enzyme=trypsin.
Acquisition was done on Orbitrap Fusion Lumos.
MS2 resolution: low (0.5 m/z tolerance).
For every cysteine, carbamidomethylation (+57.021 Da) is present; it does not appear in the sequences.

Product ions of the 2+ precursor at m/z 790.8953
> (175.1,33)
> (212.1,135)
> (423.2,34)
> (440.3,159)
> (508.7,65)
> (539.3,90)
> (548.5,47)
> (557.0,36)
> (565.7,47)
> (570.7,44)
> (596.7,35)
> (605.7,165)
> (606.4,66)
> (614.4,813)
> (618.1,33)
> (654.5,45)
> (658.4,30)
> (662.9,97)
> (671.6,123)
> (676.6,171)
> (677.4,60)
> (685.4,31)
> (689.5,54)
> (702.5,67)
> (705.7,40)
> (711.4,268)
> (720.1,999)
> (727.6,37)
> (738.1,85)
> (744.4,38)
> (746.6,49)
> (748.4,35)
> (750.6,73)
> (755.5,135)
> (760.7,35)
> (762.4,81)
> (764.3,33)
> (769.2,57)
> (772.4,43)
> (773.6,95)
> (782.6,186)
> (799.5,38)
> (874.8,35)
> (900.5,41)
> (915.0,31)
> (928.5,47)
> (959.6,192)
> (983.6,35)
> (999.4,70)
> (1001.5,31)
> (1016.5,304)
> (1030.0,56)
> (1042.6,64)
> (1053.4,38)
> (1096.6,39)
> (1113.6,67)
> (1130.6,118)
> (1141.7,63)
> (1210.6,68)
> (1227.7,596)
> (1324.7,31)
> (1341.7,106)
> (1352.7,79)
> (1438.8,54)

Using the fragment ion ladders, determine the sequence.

The precursor appears at m/z 790.8953 with charge 2+; its neutral mass is 1579.776 Da.

y series, read from the C-terminus, starting from water plus a proton (19.018):
y1 175.1: +156.1 = R
y ion 440.3: +265.2 = a gap that fits H + K/Q (order open)
y ion 539.3: +99.0 = V
y ion 676.6: +137.3 = H
y ion 959.6: +283.0 = a gap that fits P + W (order open)
y ion 1016.5: +56.9 = G
y ion 1130.6: +114.1 = N
y ion 1227.7: +97.1 = P
y ion 1341.7: +114.0 = N
y ion 1438.8: +97.1 = P
MH+ minus the last y ion: 142.0 = a mass that would fit A + A

b ions: N-terminus first, starting mass one proton (1.007):
b ion 1042.6: +1041.6 = an unresolved gap
b ion 1141.7: +99.1 = V

These singly charged ions give only part of the sequence: <gap 142.0>PNPNG<gap 283.0>HV<gap 265.2>R.

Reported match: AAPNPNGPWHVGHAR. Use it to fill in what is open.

142.0 Da is AA, whose residues add up to 142.074.
283.0 Da is PW, whose residues add up to 283.132.
265.2 Da is GHA, whose residues add up to 265.117.
Peptide mass: 1579.776 Da (calculated).

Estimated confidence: 0.99
Assigned peaks:
y1 175.1
a3 212.1
y4 440.3
y5 539.3
y11++ 614.4
y6-H2O 658.4
y12++ 671.6
y6 676.6
b8-NH3 702.5
y13++ 720.1
y14++ 755.5
y8 959.6
y9 1016.5
b10 1042.6
y10 1130.6
b11 1141.7
y11-NH3 1210.6
y11 1227.7
y12-NH3 1324.7
y12 1341.7
y13 1438.8